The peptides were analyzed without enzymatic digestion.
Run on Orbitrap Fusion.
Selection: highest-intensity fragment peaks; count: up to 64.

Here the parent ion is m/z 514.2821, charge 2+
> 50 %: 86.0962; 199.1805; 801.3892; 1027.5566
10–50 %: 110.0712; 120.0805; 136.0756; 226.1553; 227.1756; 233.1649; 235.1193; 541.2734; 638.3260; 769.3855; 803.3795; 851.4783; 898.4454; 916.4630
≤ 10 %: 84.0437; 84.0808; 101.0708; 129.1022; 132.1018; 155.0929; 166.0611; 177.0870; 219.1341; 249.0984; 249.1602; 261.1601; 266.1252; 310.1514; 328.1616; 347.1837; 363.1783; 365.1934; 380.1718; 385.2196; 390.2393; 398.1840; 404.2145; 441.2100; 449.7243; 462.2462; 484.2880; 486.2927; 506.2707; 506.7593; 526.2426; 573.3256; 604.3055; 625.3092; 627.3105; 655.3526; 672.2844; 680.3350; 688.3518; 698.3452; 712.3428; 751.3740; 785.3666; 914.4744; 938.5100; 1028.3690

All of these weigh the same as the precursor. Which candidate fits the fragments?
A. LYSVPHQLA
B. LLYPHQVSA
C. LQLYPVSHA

Option B: LLYPHQVSA. b and y ions that find a matching peak: 2 for A, 10 for B and 2 for C.

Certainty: high, 99%
Assigned peaks:
* 84.04 = imm. Q-NH3
* 86.10 = imm. L/I
* 101.07 = imm. Q
* 110.07 = imm. H
* 136.08 = imm. Y
* 177.09 = y2
* 199.18 = a2
* 227.18 = b2
* 235.12 = int(PH)
* 266.13 = int(HQ)
* 363.18 = int(PHQ)
* 365.19 = int(HQV)
* 390.24 = b3
* 398.18 = int(YPH)
* 404.21 = y4
* 462.25 = int(PHQV)
* 526.24 = int(YPHQ)
* 541.27 = y5
* 638.33 = y6
* 801.39 = y7
* 851.48 = b7
* 914.47 = y8
* 938.51 = b8
* 1027.56 = precursor